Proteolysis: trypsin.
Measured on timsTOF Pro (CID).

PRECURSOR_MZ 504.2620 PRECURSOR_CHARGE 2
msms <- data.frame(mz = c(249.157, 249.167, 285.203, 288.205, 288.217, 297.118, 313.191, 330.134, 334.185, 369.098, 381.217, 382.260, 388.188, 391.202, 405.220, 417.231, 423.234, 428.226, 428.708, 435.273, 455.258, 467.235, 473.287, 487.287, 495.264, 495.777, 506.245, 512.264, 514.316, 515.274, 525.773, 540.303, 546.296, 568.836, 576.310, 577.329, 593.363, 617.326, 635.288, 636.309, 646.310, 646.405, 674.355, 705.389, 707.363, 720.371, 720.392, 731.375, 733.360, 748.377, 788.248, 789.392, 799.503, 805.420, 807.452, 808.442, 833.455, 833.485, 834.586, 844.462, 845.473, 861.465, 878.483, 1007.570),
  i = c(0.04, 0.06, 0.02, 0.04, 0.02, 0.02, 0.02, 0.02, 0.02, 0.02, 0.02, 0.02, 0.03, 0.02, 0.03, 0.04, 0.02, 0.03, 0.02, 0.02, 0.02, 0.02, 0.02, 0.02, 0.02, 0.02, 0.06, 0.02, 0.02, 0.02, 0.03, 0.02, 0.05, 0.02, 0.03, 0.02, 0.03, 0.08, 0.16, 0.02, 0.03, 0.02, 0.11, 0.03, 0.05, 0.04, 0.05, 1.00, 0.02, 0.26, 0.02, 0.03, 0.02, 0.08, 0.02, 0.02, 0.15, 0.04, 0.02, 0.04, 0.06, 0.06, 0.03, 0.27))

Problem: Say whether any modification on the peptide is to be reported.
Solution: No, none to report.

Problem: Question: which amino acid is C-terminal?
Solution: It is arginine (R).

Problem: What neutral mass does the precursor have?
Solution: (m/z − 1.00728) × 2 = 1006.509 Da.

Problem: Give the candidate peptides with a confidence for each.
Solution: YIGGAEEIR 0.99

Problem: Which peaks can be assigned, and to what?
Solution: 731.375 -> y7 | 674.355 -> y6 | 617.326 -> y5 | 249.167 -> a2 | 546.296 -> y4 | 288.205 -> y2 | 844.462 -> y8 | 330.134 -> internal-AEE | 391.202 -> b4 | 495.264 -> parent-H2O^2+ | 334.185 -> b3

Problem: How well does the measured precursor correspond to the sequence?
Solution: Taking 504.2615 as the calculated m/z, the error equals +1.1 ppm.

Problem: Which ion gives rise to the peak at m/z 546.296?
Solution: The ion y4 gives the peak at m/z 546.296; it corresponds to the last 4 residues (EEIR), charge 1+.